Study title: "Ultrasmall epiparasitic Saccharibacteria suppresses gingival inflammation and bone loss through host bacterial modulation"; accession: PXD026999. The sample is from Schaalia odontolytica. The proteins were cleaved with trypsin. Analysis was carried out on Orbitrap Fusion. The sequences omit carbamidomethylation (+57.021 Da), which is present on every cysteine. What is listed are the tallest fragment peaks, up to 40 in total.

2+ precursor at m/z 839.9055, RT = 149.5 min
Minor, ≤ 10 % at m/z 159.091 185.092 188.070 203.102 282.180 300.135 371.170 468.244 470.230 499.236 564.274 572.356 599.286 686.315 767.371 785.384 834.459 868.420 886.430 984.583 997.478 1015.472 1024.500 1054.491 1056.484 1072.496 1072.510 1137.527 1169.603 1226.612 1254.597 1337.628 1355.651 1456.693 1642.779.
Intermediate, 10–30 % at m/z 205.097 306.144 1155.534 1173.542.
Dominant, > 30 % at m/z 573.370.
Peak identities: 205.097: y1 +W | 306.144: y2 +T | 300.135: b3 +MPA | 599.286: b6 +LGE | 686.315: b7 +S | 785.384: b8 +V | 886.430: b9 +T | 1015.472: b10 +E | 1072.496: b11 +G | 1173.542: b12 +T | 767.371: b8-H2O | 868.420: b9-H2O | 1054.491: b11-H2O | 1155.534: b12-H2O | 1254.597: b13-H2O | 1355.651: b14-H2O | 1456.693: b15-H2O | 185.092: int. TT-H2O | 203.102: int. TT | 282.180: int. PAL | 468.244: int. PALGE | 159.091: imm. W
Leading candidate: MPALGESVTEGTVTTW, probability 0.98
Mods: none
Formula: C73H115N17O26S
Calculated mass: 1677.7920 Da
Precursor error: +2.7 ppm
Intensity explained: 47%
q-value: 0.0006
Observed mass: 1677.796 Da
Order not shown by the fragments: M1-A3, L4-E6, V13-T14